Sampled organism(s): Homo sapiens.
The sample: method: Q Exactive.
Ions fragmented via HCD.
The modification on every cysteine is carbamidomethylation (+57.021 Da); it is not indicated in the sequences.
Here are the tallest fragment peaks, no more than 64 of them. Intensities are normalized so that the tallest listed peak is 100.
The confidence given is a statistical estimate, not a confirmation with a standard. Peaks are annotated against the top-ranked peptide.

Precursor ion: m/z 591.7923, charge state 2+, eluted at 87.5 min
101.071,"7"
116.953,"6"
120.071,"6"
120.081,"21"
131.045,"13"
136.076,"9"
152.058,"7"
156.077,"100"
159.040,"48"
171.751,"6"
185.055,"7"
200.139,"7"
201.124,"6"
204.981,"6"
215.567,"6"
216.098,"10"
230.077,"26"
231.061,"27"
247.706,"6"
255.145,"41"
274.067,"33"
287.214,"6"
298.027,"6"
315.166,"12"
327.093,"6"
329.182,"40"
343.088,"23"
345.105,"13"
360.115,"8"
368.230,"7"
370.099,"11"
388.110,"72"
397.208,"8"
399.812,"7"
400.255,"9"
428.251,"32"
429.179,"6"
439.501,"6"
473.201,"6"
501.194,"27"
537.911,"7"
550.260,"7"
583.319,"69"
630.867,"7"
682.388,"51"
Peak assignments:
  156.077 y1
  255.145 y2
  368.230 y3
  583.319 y5
  682.388 y6
  159.040 b1
  274.067 b2
  388.110 b3
  501.194 b4
  370.099 b3-H2O
  131.045 a1
  360.115 a3
  473.201 a4
  216.098 int. SQ
  230.077 int. DN
  315.166 int. VSQ
  329.182 int. SQL
  428.251 int. LVSQ
  101.071 imm. Q
Top hit: (+43.01)-DDNLVSQLVH
Chance of being right: 0.99
Close rivals: none found
Molecular formula: C49H79N15O19
Monoisotopic mass: 1181.5677 Da
Error: +2.0 ppm
Bond coverage: 8 of 9
Protein: Nipped-B-like protein (NIPBL, Q6KC79)
Protein's organism: Homo sapiens